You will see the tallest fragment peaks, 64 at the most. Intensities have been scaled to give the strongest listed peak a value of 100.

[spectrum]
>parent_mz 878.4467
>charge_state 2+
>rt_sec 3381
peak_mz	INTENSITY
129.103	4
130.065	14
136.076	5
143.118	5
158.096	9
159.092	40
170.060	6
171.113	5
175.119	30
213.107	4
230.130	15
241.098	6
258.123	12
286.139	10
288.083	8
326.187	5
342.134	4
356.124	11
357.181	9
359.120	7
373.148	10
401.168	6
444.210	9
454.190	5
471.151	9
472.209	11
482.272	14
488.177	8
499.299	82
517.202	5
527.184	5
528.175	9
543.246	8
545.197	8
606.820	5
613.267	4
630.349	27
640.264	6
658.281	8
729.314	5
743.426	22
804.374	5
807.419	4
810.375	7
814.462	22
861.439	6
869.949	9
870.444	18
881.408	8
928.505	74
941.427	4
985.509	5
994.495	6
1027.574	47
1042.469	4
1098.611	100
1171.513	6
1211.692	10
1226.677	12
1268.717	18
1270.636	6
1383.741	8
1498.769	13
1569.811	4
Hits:
1. WADDGIAVNALMPGGIR, 0.99
Mods: none
Elemental formula: C77H122N22O23S
Intensity explained: 70%
Bond coverage: 12 of 16
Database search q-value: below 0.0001
Protein: Probable oxidoreductase (FRAAL3850, Q0RJ22)
Protein positions: 203-219
Precursor neutral mass: 1754.879 Da
What each peak is: 175.119 is y1, 499.299 is y5, 743.426 is y7, 814.462 is y8, 928.505 is y9, 1027.574 is y10, 1098.611 is y11, 1211.692 is y12, 1268.717 is y13, 1383.741 is y14, 1498.769 is y15, 1569.811 is y16, 258.123 is b2, 373.148 is b3, 488.177 is b4, 545.197 is b5, 658.281 is b6, 729.314 is b7, 482.272 is y5-NH3, 527.184 is b5-H2O, 810.375 is b8-H2O, 230.130 is a2, 517.202 is a5, 143.118 is GI-CO internal, 171.113 is GI internal, 286.139 is DGI internal, 288.083 is DDG internal, 359.120 is ADDG internal, 401.168 is DDGI internal, 159.092 is imm(W)

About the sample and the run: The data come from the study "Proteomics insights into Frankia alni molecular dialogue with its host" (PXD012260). Sample origin: Frankia alni ACN14a. The sample: strain: ACN14a. Digestion was done with trypsin. Mass spectrometer used: Q Exactive.